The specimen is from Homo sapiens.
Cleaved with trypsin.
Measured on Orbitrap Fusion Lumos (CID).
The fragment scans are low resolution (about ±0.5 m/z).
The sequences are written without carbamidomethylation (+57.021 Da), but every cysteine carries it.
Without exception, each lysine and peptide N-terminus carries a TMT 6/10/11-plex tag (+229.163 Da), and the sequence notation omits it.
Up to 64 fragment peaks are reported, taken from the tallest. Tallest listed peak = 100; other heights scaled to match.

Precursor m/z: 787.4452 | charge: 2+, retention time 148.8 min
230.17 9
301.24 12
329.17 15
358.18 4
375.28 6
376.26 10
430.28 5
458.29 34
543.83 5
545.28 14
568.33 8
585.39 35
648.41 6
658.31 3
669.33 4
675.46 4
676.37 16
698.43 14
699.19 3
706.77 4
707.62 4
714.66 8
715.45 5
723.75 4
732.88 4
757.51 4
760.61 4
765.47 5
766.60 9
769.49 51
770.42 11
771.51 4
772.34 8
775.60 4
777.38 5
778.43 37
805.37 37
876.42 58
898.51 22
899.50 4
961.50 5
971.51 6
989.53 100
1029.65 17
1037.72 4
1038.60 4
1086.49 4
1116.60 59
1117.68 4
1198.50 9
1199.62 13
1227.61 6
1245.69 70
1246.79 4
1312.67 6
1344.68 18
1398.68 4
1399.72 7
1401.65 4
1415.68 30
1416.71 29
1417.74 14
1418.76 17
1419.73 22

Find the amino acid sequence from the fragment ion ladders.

Since the precursor at m/z 787.4452 has charge 2+, its neutral mass is 1572.876 Da.

y-ion series, C-terminus onward, starting at 19.018 (water plus a proton):
y? 375.28: +356.26 = an unassigned stretch
y? 585.39: +210.11 = tentatively L/I + P, order unknown
y? 698.43: +113.04 = L/I
y? 769.49: +71.06 = A
y? 898.51: +129.02 = E
y? 1029.65: +131.14 = M
y? 1116.60: +86.95 = S
y? 1245.69: +129.09 = E
Subtract the last y ion from the whole peptide (MH+): 328.19 = V with the terminal +229.16

b series read N-terminus first; origin at a proton (1.007):
b1 329.17: +328.16 = V with the terminal +229.16
b2 458.29: +129.12 = E
b3 545.28: +86.99 = S
b4 676.37: +131.09 = M
b5 805.37: +129.00 = E
b6 876.42: +71.05 = A
b7 989.53: +113.11 = L/I
b8 1086.49: +96.96 = P
b9 1199.62: +113.13 = L/I
b10 1312.67: +113.05 = L/I
b11 1399.72: +87.05 = S
Remaining mass between the last b ion and MH+ - H2O: 156.15 = R

It matches VESMEALPILSR, which is 1572.875 Da by calculation. The steps do not tell L from I, so the letters chosen there are not shown by the ladders.

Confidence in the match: 99%
Interpreted peaks: 375.28: y3 +LSR | 585.39: y5 +PI | 698.43: y6 +L | 769.49: y7 +A | 898.51: y8 +E | 1029.65: y9 +M | 1116.60: y10 +S | 1245.69: y11 +E | 329.17: b1 +V | 458.29: b2 +E | 545.28: b3 +S | 676.37: b4 +M | 805.37: b5 +E | 876.42: b6 +A | 989.53: b7 +L | 1086.49: b8 +P | 1199.62: b9 +I | 1312.67: b10 +L | 1399.72: b11 +S | 358.18: y3-NH3 | 568.33: y5-NH3 | 376.26: y7-H2O^2+ | 1227.61: y11-H2O | 658.31: b4-H2O | 971.51: b7-H2O | 301.24: a1 | 430.28: a2 | 648.41: a4 | 777.38: a5 | 961.50: a7 | 778.43: precursor-H2O^2+ | 770.42: y7 13C | 899.50: y8 13C | 1117.68: y10 13C | 1246.79: y11 13C